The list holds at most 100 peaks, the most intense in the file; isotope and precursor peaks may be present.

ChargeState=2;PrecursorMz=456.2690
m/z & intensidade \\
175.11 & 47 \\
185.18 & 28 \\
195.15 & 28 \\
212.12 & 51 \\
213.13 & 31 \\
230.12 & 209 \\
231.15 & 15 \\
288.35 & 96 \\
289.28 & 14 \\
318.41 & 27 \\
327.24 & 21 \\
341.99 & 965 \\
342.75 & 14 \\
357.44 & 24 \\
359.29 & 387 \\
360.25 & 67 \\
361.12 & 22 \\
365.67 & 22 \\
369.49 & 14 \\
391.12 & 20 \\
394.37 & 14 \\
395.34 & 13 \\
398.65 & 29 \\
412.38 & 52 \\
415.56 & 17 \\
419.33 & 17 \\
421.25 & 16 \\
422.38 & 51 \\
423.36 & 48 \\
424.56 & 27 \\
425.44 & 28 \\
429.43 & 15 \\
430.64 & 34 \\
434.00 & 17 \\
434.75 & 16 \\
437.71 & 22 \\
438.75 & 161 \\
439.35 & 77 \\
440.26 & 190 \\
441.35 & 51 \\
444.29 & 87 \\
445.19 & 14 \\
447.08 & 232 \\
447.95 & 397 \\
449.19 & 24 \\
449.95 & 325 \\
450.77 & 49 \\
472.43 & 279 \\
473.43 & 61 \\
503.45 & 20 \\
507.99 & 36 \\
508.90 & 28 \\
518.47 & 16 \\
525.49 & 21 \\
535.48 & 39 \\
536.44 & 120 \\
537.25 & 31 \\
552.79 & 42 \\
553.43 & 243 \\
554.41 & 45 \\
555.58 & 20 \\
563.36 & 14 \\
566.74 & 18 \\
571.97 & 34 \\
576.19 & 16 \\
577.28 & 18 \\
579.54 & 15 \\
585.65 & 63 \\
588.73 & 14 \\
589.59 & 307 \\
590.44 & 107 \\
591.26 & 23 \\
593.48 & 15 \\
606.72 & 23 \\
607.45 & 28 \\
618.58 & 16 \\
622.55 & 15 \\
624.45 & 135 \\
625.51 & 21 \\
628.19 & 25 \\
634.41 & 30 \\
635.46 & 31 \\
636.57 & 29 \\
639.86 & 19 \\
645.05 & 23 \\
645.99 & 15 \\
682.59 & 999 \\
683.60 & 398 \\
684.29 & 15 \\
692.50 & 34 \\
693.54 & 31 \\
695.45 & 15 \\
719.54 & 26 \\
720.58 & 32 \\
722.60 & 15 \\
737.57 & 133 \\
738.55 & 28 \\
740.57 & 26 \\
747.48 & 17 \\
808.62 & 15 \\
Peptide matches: {"DNPLIAIR": "99%"}
Modified residues: none
Theoretical neutral mass: 910.5236 Da
Matched intensity: 60%
Bonds covered: 6 of 7
Measured neutral mass: 910.523 Da
Residues whose order the peaks leave open: D1-N2
Assignments: 288.35 (y2), 359.29 (y3), 472.43 (y4), 682.59 (y6), 341.99 (y6^2), 230.12 (b2), 327.24 (b3), 440.26 (b4), 553.43 (b5), 624.45 (b6), 737.57 (b7), 212.12 (b2-H2O), 422.38 (b4-H2O), 535.48 (b5-H2O), 536.44 (b5-NH3), 607.45 (b6-NH3), 719.54 (b7-H2O), 720.58 (b7-NH3), 412.38 (a4), 360.25 (y3+i), 441.35 (b4+i), 473.43 (y4+i), 537.25 (b5-NH3+i), 554.41 (b5+i), 625.51 (b6+i), 683.60 (y6+i), 738.55 (b7+i)

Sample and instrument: Species sampled: Selaginella moellendorffii. Experimental condition: run type: fraction series; material: green tissue; extract: native protein extract, size exclusion chromatography; fraction: SEC fraction 04. Peptides were generated by digestion with trypsin. For these measurements the instrument was Orbitrap Fusion Lumos. Fragment tolerance: 0.5 m/z.